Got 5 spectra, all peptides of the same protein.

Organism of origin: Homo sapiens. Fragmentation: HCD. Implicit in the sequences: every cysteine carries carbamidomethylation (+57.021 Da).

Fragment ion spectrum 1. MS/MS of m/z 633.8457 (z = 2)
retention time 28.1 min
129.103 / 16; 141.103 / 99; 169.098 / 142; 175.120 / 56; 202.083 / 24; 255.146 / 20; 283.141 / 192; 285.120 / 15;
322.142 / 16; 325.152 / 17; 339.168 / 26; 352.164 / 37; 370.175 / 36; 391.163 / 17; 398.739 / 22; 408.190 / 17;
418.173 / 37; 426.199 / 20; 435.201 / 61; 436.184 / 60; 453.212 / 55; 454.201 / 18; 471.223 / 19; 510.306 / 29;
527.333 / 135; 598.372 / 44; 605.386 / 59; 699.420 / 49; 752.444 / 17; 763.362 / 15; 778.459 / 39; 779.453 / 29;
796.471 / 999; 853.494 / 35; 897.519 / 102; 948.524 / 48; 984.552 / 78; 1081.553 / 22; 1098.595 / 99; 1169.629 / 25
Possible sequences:
- PANSTPTAPGVVR, 99%
Annotation:
129.103 / 16 <none>; 141.103 / 99 <a_2>; 169.098 / 142 <b_2>; 175.120 / 56 <y_1>; 202.083 / 24 <int NS>; 255.146 / 20 <a_3>; 283.141 / 192 <b_3>; 285.120 / 15 <none>;
322.142 / 16 <none>; 325.152 / 17 <none>; 339.168 / 26 <none>; 352.164 / 37 <b_4-18>; 370.175 / 36 <b_4>; 391.163 / 17 <none>; 398.739 / 22 <y_8^2>; 408.190 / 17 <none>;
418.173 / 37 <none>; 426.199 / 20 <none>; 435.201 / 61 <none>; 436.184 / 60 <none>; 453.212 / 55 <b_5-18>; 454.201 / 18 <none>; 471.223 / 19 <b_5>; 510.306 / 29 <y_5-17>;
527.333 / 135 <y_5>; 598.372 / 44 <y_6>; 605.386 / 59 <none>; 699.420 / 49 <y_7>; 752.444 / 17 <none>; 763.362 / 15 <none>; 778.459 / 39 <y_8-18>; 779.453 / 29 <none>;
796.471 / 999 <y_8>; 853.494 / 35 <none>; 897.519 / 102 <y_9>; 948.524 / 48 <none>; 984.552 / 78 <y_10>; 1081.553 / 22 <none>; 1098.595 / 99 <y_11>; 1169.629 / 25 <y_12>

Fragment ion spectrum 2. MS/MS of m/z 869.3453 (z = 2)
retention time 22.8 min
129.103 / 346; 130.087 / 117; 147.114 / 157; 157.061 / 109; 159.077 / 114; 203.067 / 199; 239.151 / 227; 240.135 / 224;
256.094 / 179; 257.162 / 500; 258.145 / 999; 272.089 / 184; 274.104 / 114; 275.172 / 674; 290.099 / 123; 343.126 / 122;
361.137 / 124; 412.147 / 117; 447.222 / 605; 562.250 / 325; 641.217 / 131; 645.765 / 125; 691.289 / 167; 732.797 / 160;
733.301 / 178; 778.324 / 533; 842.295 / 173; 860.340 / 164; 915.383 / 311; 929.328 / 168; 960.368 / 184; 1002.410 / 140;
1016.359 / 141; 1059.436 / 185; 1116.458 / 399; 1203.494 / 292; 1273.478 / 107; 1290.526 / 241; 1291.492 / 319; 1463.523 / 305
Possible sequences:
- ASDSSSSGGSHSEDGDQK, 99%
Annotation:
129.103 / 346 <y_1-18>; 130.087 / 117 <y_1-17>; 147.114 / 157 <y_1>; 157.061 / 109 <none>; 159.077 / 114 <b_2>; 203.067 / 199 <int SD>; 239.151 / 227 <none>; 240.135 / 224 <none>;
256.094 / 179 <b_3-18>; 257.162 / 500 <y_2-18>; 258.145 / 999 <y_2-17>; 272.089 / 184 <int SDS-18>; 274.104 / 114 <b_3>; 275.172 / 674 <y_2>; 290.099 / 123 <int SDS>; 343.126 / 122 <b_4-18>;
361.137 / 124 <b_4>; 412.147 / 117 <none>; 447.222 / 605 <y_4>; 562.250 / 325 <y_5>; 641.217 / 131 <none>; 645.765 / 125 <y_13^2>; 691.289 / 167 <y_6>; 732.797 / 160 <y_15^2>;
733.301 / 178 <y_15^2 13C>; 778.324 / 533 <y_7>; 842.295 / 173 <none>; 860.340 / 164 <parent-18^2>; 915.383 / 311 <y_8>; 929.328 / 168 <none>; 960.368 / 184 <b_11>; 1002.410 / 140 <y_9>;
1016.359 / 141 <none>; 1059.436 / 185 <y_10>; 1116.458 / 399 <y_11>; 1203.494 / 292 <y_12>; 1273.478 / 107 <none>; 1290.526 / 241 <y_13>; 1291.492 / 319 <none>; 1463.523 / 305 <b_16>

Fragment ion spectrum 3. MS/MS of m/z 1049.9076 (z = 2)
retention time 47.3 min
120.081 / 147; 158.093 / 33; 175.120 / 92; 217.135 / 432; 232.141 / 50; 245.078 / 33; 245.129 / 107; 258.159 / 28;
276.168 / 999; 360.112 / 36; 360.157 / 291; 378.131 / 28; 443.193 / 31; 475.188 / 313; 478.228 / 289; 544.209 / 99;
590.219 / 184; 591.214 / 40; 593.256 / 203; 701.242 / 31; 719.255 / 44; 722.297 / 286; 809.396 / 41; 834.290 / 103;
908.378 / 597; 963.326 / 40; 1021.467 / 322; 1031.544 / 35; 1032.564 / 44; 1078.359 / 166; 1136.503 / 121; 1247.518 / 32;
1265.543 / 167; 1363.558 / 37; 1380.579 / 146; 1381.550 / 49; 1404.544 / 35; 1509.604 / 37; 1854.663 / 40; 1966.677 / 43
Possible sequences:
- PFDDDEDEDIWEDSDTR, 99%
Annotation:
120.081 / 147 <Imm-F>; 158.093 / 33 <y_1-17>; 175.120 / 92 <y_1>; 217.135 / 432 <a_2>; 232.141 / 50 <none>; 245.078 / 33 <int DE>; 245.129 / 107 <b_2>; 258.159 / 28 <y_2-18>;
276.168 / 999 <y_2>; 360.112 / 36 <none>; 360.157 / 291 <b_3>; 378.131 / 28 <int FDD>; 443.193 / 31 <none>; 475.188 / 313 <b_4>; 478.228 / 289 <y_4>; 544.209 / 99 <none>;
590.219 / 184 <b_5>; 591.214 / 40 <none>; 593.256 / 203 <y_5>; 701.242 / 31 <b_6-18>; 719.255 / 44 <b_6>; 722.297 / 286 <y_6>; 809.396 / 41 <none>; 834.290 / 103 <b_7>;
908.378 / 597 <y_7>; 963.326 / 40 <b_8>; 1021.467 / 322 <y_8>; 1031.544 / 35 <none>; 1032.564 / 44 <none>; 1078.359 / 166 <b_9>; 1136.503 / 121 <y_9>; 1247.518 / 32 <y_10-18>;
1265.543 / 167 <y_10>; 1363.558 / 37 <none>; 1380.579 / 146 <y_11>; 1381.550 / 49 <none>; 1404.544 / 35 <none>; 1509.604 / 37 <y_12>; 1854.663 / 40 <y_15>; 1966.677 / 43 <none>

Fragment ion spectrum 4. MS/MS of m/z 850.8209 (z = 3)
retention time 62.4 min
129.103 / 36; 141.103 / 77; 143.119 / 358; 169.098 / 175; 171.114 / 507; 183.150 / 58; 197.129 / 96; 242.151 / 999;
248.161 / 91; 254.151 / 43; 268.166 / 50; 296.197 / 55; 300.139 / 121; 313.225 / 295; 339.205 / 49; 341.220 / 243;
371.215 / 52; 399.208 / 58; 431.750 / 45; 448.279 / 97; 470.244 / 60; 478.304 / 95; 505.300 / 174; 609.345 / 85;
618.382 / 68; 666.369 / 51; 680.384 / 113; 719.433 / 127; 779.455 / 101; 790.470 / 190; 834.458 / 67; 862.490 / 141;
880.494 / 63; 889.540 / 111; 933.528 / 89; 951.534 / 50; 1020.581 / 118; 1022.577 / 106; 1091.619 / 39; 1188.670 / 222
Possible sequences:
- AVAVPLGPIMAVTAAPAMVATLGTVTK, 99%
Annotation:
129.103 / 36 <y_1-18>; 141.103 / 77 <int AP-28>; 143.119 / 358 <a_2>; 169.098 / 175 <int AP>; 171.114 / 507 <b_2>; 183.150 / 58 <none>; 197.129 / 96 <int VP>; 242.151 / 999 <b_3>;
248.161 / 91 <y_2>; 254.151 / 43 <none>; 268.166 / 50 <int AVP>; 296.197 / 55 <none>; 300.139 / 121 <int PAM>; 313.225 / 295 <a_4>; 339.205 / 49 <none>; 341.220 / 243 <b_4>;
371.215 / 52 <none>; 399.208 / 58 <int GPIM>; 431.750 / 45 <none>; 448.279 / 97 <y_4>; 470.244 / 60 <int PAMVA>; 478.304 / 95 <int PLGPI>; 505.300 / 174 <y_5>; 609.345 / 85 <int PLGPIM>;
618.382 / 68 <y_6>; 666.369 / 51 <none>; 680.384 / 113 <none>; 719.433 / 127 <y_7>; 779.455 / 101 <none>; 790.470 / 190 <y_8>; 834.458 / 67 <none>; 862.490 / 141 <none>;
880.494 / 63 <none>; 889.540 / 111 <y_9>; 933.528 / 89 <none>; 951.534 / 50 <none>; 1020.581 / 118 <none>; 1022.577 / 106 <none>; 1091.619 / 39 <y_11>; 1188.670 / 222 <y_12>

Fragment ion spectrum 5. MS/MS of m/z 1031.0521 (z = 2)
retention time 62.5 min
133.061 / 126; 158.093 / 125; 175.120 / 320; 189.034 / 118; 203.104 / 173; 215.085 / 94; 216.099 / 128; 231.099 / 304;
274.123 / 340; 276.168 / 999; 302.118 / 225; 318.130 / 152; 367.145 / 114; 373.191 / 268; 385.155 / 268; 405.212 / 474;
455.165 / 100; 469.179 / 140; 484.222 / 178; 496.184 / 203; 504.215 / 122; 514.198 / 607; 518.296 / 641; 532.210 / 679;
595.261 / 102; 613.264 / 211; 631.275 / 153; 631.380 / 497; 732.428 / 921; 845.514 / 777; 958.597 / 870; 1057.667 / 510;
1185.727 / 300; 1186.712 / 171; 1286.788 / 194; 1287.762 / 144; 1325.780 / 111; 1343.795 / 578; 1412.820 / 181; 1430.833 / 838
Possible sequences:
- (ac)-ESCLVSGTQVLLTLLETR, 99%
Annotation:
133.061 / 126 <none>; 158.093 / 125 <y_1-17>; 175.120 / 320 <y_1>; 189.034 / 118 <none>; 203.104 / 173 <none>; 215.085 / 94 <none>; 216.099 / 128 <none>; 231.099 / 304 <a_2>;
274.123 / 340 <int CL>; 276.168 / 999 <y_2>; 302.118 / 225 <none>; 318.130 / 152 <none>; 367.145 / 114 <none>; 373.191 / 268 <int CLV>; 385.155 / 268 <none>; 405.212 / 474 <y_3>;
455.165 / 100 <none>; 469.179 / 140 <none>; 484.222 / 178 <none>; 496.184 / 203 <none>; 504.215 / 122 <a_4>; 514.198 / 607 <b_4-18>; 518.296 / 641 <y_4>; 532.210 / 679 <b_4>;
595.261 / 102 <none>; 613.264 / 211 <b_5-18>; 631.275 / 153 <b_5>; 631.380 / 497 <y_5>; 732.428 / 921 <y_6>; 845.514 / 777 <y_7>; 958.597 / 870 <y_8>; 1057.667 / 510 <y_9>;
1185.727 / 300 <y_10>; 1186.712 / 171 <none>; 1286.788 / 194 <none>; 1287.762 / 144 <none>; 1325.780 / 111 <y_12-18>; 1343.795 / 578 <y_12>; 1412.820 / 181 <y_13-18>; 1430.833 / 838 <y_13>

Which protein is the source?
Serine/threonine-protein phosphatase 6 regulatory subunit 2 (PPP6R2, O75170).

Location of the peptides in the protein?
ESCLVSGTQVLLTLLETR (262-279), PFDDDEDEDIWEDSDTR (629-645), PANSTPTAPGVVR (720-732), ASDSSSSGGSHSEDGDQK (819-836), AVAVPLGPIMAVTAAPAMVATLGTVTK (923-949).

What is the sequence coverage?
Covered: 93 of 966 residues = 10%.